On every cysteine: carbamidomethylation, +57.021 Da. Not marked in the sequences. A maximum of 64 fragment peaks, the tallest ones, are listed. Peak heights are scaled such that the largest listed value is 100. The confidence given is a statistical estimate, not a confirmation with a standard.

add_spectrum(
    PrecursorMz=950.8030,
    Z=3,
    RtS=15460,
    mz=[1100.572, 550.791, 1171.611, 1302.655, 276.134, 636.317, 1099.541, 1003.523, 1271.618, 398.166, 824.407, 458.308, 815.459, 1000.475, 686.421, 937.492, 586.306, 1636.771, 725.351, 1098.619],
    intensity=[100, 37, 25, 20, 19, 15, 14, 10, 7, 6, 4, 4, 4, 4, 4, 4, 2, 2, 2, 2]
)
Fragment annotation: y4 at 458.308; y6 +ID at 686.421; y7 +E at 815.459; y9 +GM at 1003.523; y10 +P at 1100.572; y10++ at 550.791; y11 +A at 1171.611; y11++ at 586.306; b2 +FQ at 276.134; b9 at 1000.475; b10 +V at 1099.541; int. PQGD at 398.166
Top candidate: FQPQGDVVEVVGNYM[+15.9949]APGMEIDVALR - fairly confident
Calculated mass: 2849.3728 Da
Precursor error: +5.0 ppm
Backbone bonds with an ion: 9 of 25
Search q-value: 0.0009
Protein match: Ribonuclease R (rnr, A0A2C5WAL8)
Position in protein: 208-233
Taxon: Pseudomonas putida
Measured neutral mass: 2849.387 Da
Order taken from the database: F1-Q2, P3-E9, V11-M15, G18-M19, I21-D22, V23-R26

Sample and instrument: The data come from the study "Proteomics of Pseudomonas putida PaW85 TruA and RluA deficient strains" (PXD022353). Sample: Pseudomonas putida KT2440. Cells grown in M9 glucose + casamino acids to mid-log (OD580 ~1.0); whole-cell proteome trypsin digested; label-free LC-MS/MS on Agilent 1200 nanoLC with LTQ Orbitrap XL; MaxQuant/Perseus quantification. Sample conditions: strain: PaW85 (KT2440 isogenic); material: whole cells; genotype: rluA deletion; medium: M9 glucose + casamino acids; time: mid-log phase. Proteolysis: trypsin. Spectra were acquired on LTQ Orbitrap XL.